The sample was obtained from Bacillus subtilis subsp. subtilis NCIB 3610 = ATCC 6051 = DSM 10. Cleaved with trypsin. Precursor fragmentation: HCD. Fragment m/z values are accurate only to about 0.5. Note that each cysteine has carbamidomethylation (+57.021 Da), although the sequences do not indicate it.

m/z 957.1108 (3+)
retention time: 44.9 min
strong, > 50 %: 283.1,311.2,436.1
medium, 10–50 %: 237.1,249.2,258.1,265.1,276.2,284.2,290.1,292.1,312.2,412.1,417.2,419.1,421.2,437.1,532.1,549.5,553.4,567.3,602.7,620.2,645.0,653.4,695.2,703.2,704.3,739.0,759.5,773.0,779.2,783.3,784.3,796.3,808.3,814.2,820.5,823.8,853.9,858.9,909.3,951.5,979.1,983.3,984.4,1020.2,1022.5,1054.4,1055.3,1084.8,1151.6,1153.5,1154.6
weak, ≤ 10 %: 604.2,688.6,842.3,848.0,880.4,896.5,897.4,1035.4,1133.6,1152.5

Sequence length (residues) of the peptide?
25 amino acid residues.

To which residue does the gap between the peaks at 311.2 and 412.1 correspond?
The gap equals 100.9 and corresponds to threonine (T), which has a residue mass of 101.0.

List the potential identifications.
YFTPGHEMNLCGHATVASLYALCEK (99%)

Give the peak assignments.
258.1 = y(2)-H2O; 276.2 = y(2); 283.1 = a(2); 311.2 = b(2); 412.1 = b(3); 419.1 = y(3)-NH3; 436.1 = y(3); 437.1 = y(3) isotope; 620.2 = y(5); 703.2 = b(6); 773.0 = b(13)^2+; 783.3 = y(6); 784.3 = y(6) isotope; 808.3 = b(14)^2+; 820.5 = y(22)^3+; 858.9 = b(15)^2+; 896.5 = y(7); 1054.4 = y(9); 1055.3 = y(9) isotope; 1153.5 = y(10); 1154.6 = y(10) isotope

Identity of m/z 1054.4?
m/z 1054.4 is identified as y(9), representing the last 9 residues (ASLYALCEK), charge 1+.